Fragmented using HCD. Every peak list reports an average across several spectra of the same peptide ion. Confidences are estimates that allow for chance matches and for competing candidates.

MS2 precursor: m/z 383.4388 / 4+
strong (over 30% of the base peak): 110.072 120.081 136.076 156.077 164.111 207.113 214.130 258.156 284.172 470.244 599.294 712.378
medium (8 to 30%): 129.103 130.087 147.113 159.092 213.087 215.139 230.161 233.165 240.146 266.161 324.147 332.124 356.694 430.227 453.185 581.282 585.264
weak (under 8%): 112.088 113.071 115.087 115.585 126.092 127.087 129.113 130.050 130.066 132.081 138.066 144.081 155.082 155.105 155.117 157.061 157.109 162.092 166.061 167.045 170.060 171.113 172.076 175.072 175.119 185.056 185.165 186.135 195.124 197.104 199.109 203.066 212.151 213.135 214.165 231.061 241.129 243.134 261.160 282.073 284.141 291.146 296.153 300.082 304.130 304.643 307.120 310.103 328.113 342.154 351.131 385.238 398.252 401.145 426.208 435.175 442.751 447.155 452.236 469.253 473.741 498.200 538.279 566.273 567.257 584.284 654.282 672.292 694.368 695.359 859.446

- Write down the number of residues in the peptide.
  Residue count: 12.

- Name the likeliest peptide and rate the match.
  RTPDDSFLEWHK (very strong, 99%)

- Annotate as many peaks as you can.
  120.081 imm(F), 258.156 b2, 110.072 imm(H), 712.378 y5, 599.294 y4, 284.172 y2, 230.161 a2, 233.165 internal FL-CO, 266.161 y2-H2O, 324.147 internal WH, 585.264 b5, 213.087 internal PD, 581.282 y4-H2O, 356.694 y5++, 453.185 internal EWH, 147.113 y1, 240.146 b2-H2O, 159.092 imm(W), 129.103 y1-H2O, 430.227 y6++, 215.139 internal LE-CO, 130.087 y1-NH3, 112.088 imm(R-NH3), 175.072 internal DS-CO, 203.066 internal DS, 859.446 y6, 291.146 y4-H2O++, 231.061 internal DD, 473.741 y7++, 567.257 b5-H2O, 328.113 internal PDD, 185.056 internal DS-H2O, 261.160 internal FL, 243.134 internal LE, 654.282 b6-H2O, 566.273 internal LEWH, 435.175 internal EWH-H2O, 241.129 b2-NH3, 452.236 y3-H2O, 694.368 y5-H2O, 672.292 b6, 296.153 internal WH-CO, 171.113 internal TP-CO, 199.109 internal TP, 695.359 y5-H2O isotope, 129.113 a1

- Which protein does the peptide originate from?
  Bifunctional polymyxin resistance protein ArnA (arnA, P77398), residues 201 to 212.

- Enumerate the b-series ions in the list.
  b2, b5 and b6.

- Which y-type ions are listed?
  y1, y2, y4, y5, y6 and y7.